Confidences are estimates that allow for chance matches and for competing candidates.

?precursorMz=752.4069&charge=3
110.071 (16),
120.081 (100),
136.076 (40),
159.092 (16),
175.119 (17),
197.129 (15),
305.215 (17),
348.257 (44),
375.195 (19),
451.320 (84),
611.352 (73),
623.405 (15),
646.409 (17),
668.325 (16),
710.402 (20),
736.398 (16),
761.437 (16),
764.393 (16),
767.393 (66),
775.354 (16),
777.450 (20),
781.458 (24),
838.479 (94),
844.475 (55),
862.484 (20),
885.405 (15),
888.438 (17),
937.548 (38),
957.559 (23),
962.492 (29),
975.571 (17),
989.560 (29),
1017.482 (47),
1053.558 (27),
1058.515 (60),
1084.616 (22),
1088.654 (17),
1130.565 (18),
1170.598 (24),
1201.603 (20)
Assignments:
imm. F: 120.081
y1+: 175.119
tag ion: 305.215
y5+: 611.352
b3+: 668.325
y14-NH3++: 736.398
b4+: 767.393
y7+: 781.458
y8+: 838.479
y9+: 937.548
b7+: 1058.515
y10+: 1084.616
Assignment: (tmtpro)-DM(ox)TVFSGLFVGGLPPELR (99%)
Chemical formula: C97[13C]7H164N22[15N]2O29S
Theoretical neutral mass: 2254.1992 Da
Backbone bonds with an ion: 9 of 17
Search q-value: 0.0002
Protein's organism: Rattus norvegicus
Measured neutral mass: 2254.199 Da
Order not fixed by the main ion series: D1-T3, F5-G7, G12-L13, P14-L17

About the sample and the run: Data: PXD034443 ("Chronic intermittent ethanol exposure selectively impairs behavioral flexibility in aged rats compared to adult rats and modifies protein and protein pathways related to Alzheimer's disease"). The material is from Rattus norvegicus. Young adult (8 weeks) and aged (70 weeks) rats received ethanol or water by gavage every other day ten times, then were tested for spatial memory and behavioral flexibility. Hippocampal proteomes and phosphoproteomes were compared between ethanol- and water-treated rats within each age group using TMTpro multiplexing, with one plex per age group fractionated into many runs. Recorded for this sample: material: hippocampus; time: young adult (8 weeks old at start); tmt mix: ethanol gavage and water gavage rats; fraction: 11. The proteins were cleaved with trypsin. The experiment used Q Exactive HF as its mass spectrometer.